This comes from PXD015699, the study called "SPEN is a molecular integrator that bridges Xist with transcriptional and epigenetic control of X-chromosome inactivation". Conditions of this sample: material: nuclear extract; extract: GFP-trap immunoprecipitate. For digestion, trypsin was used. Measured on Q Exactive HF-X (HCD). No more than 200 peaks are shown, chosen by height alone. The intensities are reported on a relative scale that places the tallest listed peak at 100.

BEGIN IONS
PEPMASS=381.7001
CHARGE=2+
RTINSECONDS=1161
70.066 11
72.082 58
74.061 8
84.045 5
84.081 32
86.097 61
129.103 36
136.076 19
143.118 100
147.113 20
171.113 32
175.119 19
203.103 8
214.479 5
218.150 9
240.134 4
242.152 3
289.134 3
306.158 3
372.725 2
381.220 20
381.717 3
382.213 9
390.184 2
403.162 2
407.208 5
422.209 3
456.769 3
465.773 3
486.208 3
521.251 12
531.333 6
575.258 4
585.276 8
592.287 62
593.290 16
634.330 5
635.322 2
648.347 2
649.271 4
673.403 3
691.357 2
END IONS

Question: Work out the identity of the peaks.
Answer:
| m/z | ion |
|---|---|
| 175.12 | y(1)+ |
| 306.16 | y(2)+ |
| 407.21 | y(3)+ |
| 521.25 | y(4)+ |
| 592.29 | y(5)+ |
| 691.36 | y(6)+ |
| 171.11 | b(2)+ |
| 242.15 | b(3)+ |
| 289.13 | y(2)-NH3+ |
| 390.18 | y(3)-NH3+ |
| 575.26 | y(5)-NH3+ |
| 143.12 | a(2)+ |
| 72.08 | imm V |
| 74.06 | imm T |
| 593.29 | y(5)+ isotope |

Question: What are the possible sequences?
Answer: AVANTMR
Certainty: secure, 99%

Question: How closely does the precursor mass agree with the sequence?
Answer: Calc. m/z 381.7000, error +0.3 ppm.

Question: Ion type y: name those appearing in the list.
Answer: y1, y2, y3, y4, y5 and y6.

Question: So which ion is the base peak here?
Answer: m/z: 143.118 | Ion: a(2)+ | Description: the first 2 residues (AV), charge 1+, minus CO

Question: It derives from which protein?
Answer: T-complex protein 1 subunit epsilon (Cct5, P80316), residues 43 to 49.